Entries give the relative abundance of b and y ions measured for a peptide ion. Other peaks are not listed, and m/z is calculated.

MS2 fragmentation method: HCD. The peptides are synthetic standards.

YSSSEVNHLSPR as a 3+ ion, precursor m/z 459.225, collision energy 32
[175.119, 230] <y1>
[251.103, 300] <b2>
[272.172, 400] <y2>
[305.177, 250] <y5(2+)>
[359.204, 1000] <y3>
[362.198, 260] <y6(2+)>
[411.733, 260] <y7(2+)>
[472.288, 820] <y4>
[476.254, 200] <y8(2+)>
[519.770, 550] <y9(2+)>
[563.286, 800] <y10(2+)>
[606.802, 780] <y11(2+)>
[609.347, 640] <y5>
[723.390, 890] <y6>
[822.458, 350] <y7>
[951.501, 160] <y8>
[1038.533, 120] <y9>

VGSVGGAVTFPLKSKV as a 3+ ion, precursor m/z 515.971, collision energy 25
[118.086, 20] <y1>
[157.097, 300] <b2>
[244.129, 210] <b3>
[246.181, 20] <y2>
[333.213, 40] <y3>
[336.226, 110] <y6(2+)>
[343.198, 60] <b4>
[400.219, 20] <b5>
[409.760, 40] <y7(2+)>
[460.284, 50] <y8(2+)>
[461.308, 30] <y4>
[528.278, 30] <b7>
[545.337, 30] <y10(2+)>
[573.848, 170] <y11(2+)>
[602.358, 1000] <y12(2+)>
[651.893, 180] <y13(2+)>
[671.445, 170] <y6>
[695.409, 290] <y14(2+)>
[714.914, 70] <b15(2+)>
[723.919, 570] <y15(2+)>
[818.513, 50] <y7>
[919.561, 80] <y8>
[1018.630, 20] <y9>
[1203.710, 20] <y12>

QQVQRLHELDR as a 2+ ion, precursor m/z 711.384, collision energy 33
[175.119, 1000] <y1>
[257.124, 91] <b2>
[403.230, 273] <y3>
[669.331, 182] <y5>
[782.416, 91] <y6>
[1019.538, 182] <b8>
[1247.649, 636] <b10>